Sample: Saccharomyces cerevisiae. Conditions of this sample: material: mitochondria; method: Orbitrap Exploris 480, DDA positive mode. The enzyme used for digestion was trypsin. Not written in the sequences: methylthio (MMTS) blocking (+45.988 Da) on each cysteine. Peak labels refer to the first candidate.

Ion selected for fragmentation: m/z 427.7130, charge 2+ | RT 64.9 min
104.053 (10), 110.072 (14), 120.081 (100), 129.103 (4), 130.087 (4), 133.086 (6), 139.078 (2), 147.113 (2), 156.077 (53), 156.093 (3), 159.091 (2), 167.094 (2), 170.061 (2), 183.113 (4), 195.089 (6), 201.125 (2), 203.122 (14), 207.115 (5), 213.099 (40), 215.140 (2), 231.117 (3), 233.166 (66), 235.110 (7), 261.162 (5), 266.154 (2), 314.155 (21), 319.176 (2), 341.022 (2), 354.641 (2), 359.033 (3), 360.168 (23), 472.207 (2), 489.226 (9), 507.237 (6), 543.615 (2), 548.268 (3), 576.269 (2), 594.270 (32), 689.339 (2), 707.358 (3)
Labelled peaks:
y1 +H: 156.077
y2 +G: 213.099
y3 +F: 360.168
y4 +F: 507.237
y5 +S: 594.270
y6 +I: 707.358
b2 +FI: 261.162
y2-H2O: 195.089
y4-H2O: 489.226
y6-H2O: 689.339
a2: 233.166
IS-H2O internal: 183.113
IS internal: 201.125
SF-CO internal: 207.115
SF internal: 235.110
imm. H: 110.072
imm. F: 120.081
ID: FISFFGH
Confidence: 99%
Alternative assignments: none close
Formula: C44H55N9O9
Theoretical neutral mass: 853.4123 Da
Error: -1.0 ppm
Explained intensity: 79%
Cleavages seen: 6 of 6
Protein match: Glycerol-3-phosphate O-acyltransferase 2 (GPT2, P36148)
Protein positions: 122-128
Precursor neutral mass: 853.411 Da